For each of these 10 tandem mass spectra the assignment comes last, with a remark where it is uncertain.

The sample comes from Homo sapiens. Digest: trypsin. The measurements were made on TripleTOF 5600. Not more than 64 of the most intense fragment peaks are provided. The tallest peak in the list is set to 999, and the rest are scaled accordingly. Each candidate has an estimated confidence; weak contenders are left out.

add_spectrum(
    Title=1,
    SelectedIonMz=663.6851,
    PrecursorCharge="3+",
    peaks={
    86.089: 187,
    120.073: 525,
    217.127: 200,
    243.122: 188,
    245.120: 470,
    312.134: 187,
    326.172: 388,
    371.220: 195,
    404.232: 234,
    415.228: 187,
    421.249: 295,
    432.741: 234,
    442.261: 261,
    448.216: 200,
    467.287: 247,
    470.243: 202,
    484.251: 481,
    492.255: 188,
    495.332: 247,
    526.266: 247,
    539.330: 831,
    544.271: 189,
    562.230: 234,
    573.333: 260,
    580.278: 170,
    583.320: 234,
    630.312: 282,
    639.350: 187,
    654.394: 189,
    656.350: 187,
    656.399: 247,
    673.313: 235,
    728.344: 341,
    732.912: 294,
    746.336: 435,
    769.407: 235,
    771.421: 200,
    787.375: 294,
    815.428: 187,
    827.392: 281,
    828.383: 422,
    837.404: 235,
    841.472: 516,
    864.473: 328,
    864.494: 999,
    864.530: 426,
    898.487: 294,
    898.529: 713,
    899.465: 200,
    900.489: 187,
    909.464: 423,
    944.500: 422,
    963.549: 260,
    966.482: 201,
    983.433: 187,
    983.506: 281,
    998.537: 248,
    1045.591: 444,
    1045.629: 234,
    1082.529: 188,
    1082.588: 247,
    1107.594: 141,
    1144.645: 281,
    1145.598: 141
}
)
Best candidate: MTNTNLAVVFGPNLLWAK - 90%
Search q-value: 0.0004
Protein match: Rho GTPase-activating protein 1 (ARHGAP1, Q07960)
Location: 387-404
Neutral mass: 1988.033 Da
Order not fixed by the main ion series: M1-N5, L6-A7, P12-L15, W16-K18
Matched peaks:
mz,ion
404.23,y3
421.25,y7++
898.53,y8
1045.59,y9
1144.65,y10
562.23,b5
746.34,b7
944.50,b9
728.34,b7-H2O
827.39,b8-H2O
828.38,b8-NH3

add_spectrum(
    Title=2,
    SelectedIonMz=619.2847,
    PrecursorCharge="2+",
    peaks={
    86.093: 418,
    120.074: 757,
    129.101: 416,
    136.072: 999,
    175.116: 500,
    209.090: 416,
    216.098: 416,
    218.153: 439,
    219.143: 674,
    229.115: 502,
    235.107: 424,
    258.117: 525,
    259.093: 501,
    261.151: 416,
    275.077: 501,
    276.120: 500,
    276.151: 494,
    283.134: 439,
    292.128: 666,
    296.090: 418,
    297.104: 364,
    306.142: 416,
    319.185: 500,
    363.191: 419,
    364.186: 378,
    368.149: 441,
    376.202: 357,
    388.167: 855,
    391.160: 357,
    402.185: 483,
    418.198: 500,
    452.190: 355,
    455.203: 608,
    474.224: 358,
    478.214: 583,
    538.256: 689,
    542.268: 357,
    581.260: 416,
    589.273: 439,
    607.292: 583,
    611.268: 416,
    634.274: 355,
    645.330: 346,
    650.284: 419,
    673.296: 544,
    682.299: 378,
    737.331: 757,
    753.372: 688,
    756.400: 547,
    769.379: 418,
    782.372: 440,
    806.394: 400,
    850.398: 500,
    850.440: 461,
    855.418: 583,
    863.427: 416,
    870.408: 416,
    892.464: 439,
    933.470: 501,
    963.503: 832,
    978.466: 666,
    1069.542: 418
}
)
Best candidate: NC[Carbamidomethyl]LLSLC[Carbamidomethyl]SDR - 90%
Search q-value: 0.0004
Protein match: Protein zyg-11 homolog B (ZYG11B, Q9C0D3)
Location: 427-436
Neutral mass: 1236.555 Da
Order not fixed by the main ion series: N1-C2, L4-S5, L6-D9
Matched peaks:
mz,ion
175.12,y1
650.28,y5
850.40,y7
275.08,b2
388.17,b3
86.09,immonium L/I

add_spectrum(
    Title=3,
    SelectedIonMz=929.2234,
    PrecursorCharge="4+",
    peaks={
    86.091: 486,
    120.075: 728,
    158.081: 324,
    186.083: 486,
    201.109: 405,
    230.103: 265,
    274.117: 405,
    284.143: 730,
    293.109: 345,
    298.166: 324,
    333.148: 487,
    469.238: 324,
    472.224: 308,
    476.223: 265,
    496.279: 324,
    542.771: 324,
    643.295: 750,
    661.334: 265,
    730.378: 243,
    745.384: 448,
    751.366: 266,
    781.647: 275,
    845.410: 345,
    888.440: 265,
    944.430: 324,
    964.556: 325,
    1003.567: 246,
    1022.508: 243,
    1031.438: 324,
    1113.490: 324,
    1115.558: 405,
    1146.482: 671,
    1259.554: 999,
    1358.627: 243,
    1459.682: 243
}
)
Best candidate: NAFPVSGQLYTTHLLSLDALLTVIDSTEAHC[Carbamidomethyl]QAK - 60%
Neutral mass: 3712.864 Da
Matched peaks:
mz,ion
643.30,y5
944.43,y8
1031.44,y9
1146.48,y10
1259.55,y11
1358.63,y12
1459.68,y13
469.24,PVSGQ internal

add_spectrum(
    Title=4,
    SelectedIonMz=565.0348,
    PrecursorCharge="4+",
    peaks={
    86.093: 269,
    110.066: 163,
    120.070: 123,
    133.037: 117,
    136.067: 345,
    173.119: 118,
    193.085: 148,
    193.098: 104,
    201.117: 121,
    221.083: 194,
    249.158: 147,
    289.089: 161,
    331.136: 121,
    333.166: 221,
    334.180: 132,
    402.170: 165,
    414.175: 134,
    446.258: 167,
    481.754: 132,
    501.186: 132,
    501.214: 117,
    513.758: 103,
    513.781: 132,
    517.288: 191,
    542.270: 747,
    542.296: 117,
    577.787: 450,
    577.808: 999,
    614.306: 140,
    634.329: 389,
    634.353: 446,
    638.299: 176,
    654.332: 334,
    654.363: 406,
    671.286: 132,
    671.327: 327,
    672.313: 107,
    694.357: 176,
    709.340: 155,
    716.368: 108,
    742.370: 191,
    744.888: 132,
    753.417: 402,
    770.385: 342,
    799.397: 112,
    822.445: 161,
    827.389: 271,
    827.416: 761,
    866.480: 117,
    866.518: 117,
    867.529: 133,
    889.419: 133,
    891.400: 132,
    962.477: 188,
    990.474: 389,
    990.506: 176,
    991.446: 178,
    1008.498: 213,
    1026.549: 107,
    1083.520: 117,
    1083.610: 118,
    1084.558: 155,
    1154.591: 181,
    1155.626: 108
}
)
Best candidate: FEHSLGVGYLAGC[Carbamidomethyl]LVHALGEK - 99%
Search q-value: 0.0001
Protein match: Deoxynucleoside triphosphate triphosphohydrolase SAMHD1 (SAMHD1, Q9Y3Z3)
Location: 165-185
Neutral mass: 2256.110 Da
Order not fixed by the main ion series: F1-H3, L18-K21
Matched peaks:
mz,ion
446.26,y4
517.29,y5
654.36,y6
753.42,y7
866.52,y8
1026.55,y9
513.78,y9++
542.30,y10++
1154.59,y11
577.81,y11++
634.35,y12++
822.45,y16++
414.18,b3
501.21,b4
614.31,b5
671.33,b6
770.39,b7
827.42,b8
990.47,b9
962.48,a9
334.18,GYL internal

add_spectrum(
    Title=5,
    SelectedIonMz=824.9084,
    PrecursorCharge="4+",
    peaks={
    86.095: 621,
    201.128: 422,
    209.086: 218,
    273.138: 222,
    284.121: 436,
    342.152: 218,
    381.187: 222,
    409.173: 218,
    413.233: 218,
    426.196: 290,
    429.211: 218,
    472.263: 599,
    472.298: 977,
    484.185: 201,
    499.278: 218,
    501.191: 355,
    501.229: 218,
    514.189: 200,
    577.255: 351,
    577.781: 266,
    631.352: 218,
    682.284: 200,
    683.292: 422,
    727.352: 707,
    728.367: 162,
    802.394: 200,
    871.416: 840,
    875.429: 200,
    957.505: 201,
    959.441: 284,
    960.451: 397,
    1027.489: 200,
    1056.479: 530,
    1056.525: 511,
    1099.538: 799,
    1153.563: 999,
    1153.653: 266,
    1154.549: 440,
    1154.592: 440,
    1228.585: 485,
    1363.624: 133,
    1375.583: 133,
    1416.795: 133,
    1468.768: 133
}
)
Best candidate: DRNDLLSGIDEFLDQVTVLPPGEWDPSIR - 90%
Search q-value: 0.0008
Protein match: Sodium bicarbonate cotransporter 3 (SLC4A7, Q9Y6M7)
Location: 506-534
Neutral mass: 3295.604 Da
Order not fixed by the main ion series: D1-G8, I9-D10, F12-D14, Q15-L19, G22-R29
Matched peaks:
mz,ion
959.44,y8
1056.53,y9
1153.56,y10
871.42,b8
1099.54,b10
1228.59,b11
802.39,b14++
484.19,b4-NH3
682.28,PPGEWD internal
86.10,immonium L/I

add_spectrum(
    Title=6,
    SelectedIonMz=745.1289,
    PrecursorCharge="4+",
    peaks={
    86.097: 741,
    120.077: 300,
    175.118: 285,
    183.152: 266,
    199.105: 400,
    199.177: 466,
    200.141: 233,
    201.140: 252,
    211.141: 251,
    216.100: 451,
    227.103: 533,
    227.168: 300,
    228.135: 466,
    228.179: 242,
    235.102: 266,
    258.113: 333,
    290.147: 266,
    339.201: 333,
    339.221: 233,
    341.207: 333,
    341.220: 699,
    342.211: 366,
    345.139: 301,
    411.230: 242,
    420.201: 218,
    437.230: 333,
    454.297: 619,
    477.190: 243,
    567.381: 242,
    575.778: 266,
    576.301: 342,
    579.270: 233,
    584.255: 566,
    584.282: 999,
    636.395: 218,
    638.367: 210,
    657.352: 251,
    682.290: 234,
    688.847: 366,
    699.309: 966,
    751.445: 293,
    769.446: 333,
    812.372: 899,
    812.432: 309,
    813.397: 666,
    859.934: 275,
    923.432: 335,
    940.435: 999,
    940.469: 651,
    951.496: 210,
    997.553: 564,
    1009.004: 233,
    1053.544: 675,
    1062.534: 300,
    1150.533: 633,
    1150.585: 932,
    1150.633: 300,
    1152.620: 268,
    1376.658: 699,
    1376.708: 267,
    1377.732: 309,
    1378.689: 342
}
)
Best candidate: ILNILDSIDFSQEIPEPLQLDFFDR - 98%
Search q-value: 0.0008
Protein match: Nuclear pore complex protein Nup205 (NUP205, Q92621)
Location: 1182-1206
Neutral mass: 2976.486 Da
Order not fixed by the main ion series: I1-N3, D6-S7, I8-D9, F10-I14, P15-E16, Q19-L20
Matched peaks:
mz,ion
175.12,y1
290.15,y2
584.28,y4
699.31,y5
940.44,y7
1053.54,y8
1150.59,y9
1376.71,y11
688.85,y11++
341.22,b3
454.30,b4
567.38,b5
769.45,b7
997.55,b9
682.29,y5-NH3
923.43,y7-NH3
751.45,b7-H2O
199.18,a2
200.14,LN-CO internal
227.10,PE internal
228.14,LN internal
339.20,PLQ internal
345.14,SQE internal
86.10,immonium L/I

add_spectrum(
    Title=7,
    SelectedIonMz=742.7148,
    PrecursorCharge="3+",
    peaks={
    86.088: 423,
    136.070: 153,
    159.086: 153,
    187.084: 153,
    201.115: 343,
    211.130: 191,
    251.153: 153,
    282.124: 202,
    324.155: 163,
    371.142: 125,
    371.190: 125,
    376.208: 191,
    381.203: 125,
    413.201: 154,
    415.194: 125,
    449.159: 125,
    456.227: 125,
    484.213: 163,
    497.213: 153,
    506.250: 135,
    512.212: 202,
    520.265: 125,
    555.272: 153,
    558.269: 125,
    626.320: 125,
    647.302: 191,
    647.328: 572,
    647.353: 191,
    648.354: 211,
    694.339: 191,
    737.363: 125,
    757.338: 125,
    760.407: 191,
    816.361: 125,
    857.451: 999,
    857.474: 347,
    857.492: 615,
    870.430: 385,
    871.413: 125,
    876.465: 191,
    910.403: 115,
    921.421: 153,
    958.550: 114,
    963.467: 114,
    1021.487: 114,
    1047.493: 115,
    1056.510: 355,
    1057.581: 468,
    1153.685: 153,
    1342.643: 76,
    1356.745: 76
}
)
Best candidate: DLENEGLVWISLPLPSTSQK - 90%
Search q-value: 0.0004
Protein match: Cell division cycle-associated protein 2 (CDCA2, Q69YH5)
Location: 899-918
Neutral mass: 2225.123 Da
Order not fixed by the main ion series: D1-V8, S11-L12, P15-K20
Matched peaks:
mz,ion
647.33,y6
760.41,y7
857.47,y8
1057.58,y10
1356.75,y12
870.43,b8
1056.51,b9

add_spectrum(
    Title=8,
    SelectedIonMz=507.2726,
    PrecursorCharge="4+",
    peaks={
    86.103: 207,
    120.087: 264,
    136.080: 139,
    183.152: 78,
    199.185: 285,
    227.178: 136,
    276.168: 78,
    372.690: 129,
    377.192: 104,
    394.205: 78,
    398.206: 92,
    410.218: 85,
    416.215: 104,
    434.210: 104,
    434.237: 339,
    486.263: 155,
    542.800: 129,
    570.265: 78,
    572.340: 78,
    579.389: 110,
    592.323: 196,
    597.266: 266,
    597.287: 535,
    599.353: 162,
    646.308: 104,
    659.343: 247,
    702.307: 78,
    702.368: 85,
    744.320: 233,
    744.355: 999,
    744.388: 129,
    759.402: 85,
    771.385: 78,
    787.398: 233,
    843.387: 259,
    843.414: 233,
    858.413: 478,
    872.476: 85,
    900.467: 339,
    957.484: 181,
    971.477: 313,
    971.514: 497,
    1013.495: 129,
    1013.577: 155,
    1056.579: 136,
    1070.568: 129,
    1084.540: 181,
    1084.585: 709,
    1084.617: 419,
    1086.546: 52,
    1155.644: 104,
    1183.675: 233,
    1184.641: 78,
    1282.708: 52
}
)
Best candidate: IISSDRDLLAVVFYGTEK - 90%
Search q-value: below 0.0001
Protein match: X-ray repair cross-complementing protein 6 (XRCC6, P12956)
Location: 75-92
Neutral mass: 2025.061 Da
Order not fixed by the main ion series: S3-D7, Y14-K18
Matched peaks:
mz,ion
597.29,y5
744.36,y6
843.41,y7
227.18,b2
787.40,b7
394.21,b7++
900.47,b8
1013.58,b9
1084.59,b10
542.80,b10++
1183.68,b11
416.22,y4-H2O
759.40,a7

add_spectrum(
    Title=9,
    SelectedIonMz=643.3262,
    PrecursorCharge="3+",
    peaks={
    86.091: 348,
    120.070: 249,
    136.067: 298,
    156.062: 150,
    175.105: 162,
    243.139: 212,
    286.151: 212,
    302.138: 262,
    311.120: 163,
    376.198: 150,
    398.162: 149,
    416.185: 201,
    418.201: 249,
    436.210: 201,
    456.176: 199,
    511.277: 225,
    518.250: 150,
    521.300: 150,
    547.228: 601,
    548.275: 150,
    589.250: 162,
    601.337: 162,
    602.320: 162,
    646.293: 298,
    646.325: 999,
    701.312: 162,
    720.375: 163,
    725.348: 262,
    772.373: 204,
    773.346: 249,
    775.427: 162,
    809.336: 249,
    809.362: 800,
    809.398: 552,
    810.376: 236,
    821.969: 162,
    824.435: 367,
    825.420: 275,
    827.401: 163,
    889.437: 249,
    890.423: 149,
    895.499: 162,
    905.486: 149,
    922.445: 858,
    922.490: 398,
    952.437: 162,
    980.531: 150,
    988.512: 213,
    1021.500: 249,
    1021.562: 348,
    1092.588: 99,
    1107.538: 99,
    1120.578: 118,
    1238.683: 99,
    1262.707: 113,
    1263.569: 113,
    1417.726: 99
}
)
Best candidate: GSTTATFAAVVLYVENER - 90%
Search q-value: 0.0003
Protein match: Glucose-6-phosphate 1-dehydrogenase (G6PD, P11413)
Location: 331-348
Neutral mass: 1926.957 Da
Order not fixed by the main ion series: G1-A5, T6-F7, A8-V10, V14-R18
Matched peaks:
mz,ion
646.33,y5
809.40,y6
922.49,y7
1021.56,y8
511.28,y8++
1262.71,y11
418.20,b5
286.15,y2-H2O
889.44,b10-H2O
988.51,b11-H2O

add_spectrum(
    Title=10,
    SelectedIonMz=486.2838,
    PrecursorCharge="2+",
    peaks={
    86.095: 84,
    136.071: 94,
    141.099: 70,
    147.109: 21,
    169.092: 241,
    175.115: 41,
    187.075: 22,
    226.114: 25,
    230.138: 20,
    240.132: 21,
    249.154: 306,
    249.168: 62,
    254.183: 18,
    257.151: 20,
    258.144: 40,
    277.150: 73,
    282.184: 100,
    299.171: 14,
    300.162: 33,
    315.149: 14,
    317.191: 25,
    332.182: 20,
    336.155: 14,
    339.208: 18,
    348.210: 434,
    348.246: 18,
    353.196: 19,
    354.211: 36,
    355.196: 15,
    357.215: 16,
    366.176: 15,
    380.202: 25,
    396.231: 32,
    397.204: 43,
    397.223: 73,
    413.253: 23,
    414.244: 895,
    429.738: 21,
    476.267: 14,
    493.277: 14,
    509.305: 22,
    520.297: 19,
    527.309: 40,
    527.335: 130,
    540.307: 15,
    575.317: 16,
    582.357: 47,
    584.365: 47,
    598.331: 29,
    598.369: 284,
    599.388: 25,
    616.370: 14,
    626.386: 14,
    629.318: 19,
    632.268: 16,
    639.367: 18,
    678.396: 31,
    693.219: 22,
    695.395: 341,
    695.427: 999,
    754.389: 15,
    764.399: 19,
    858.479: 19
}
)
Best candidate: LYPAIPAAR - 99%
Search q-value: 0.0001
Protein match: DNA (cytosine-5)-methyltransferase 3B (DNMT3B, Q9UBC3)
Location: 563-571
Neutral mass: 970.553 Da
Order not fixed by the main ion series: none
Matched peaks:
mz,ion
175.12,y1
317.19,y3
414.24,y4
527.34,y5
598.37,y6
695.43,y7
348.21,y7++
858.48,y8
429.74,y8++
277.15,b2
300.16,y3-NH3
396.23,y4-H2O
397.22,y4-NH3
678.40,y7-NH3
540.31,b5-H2O
249.15,a2
240.13,PAA internal
86.10,immonium L/I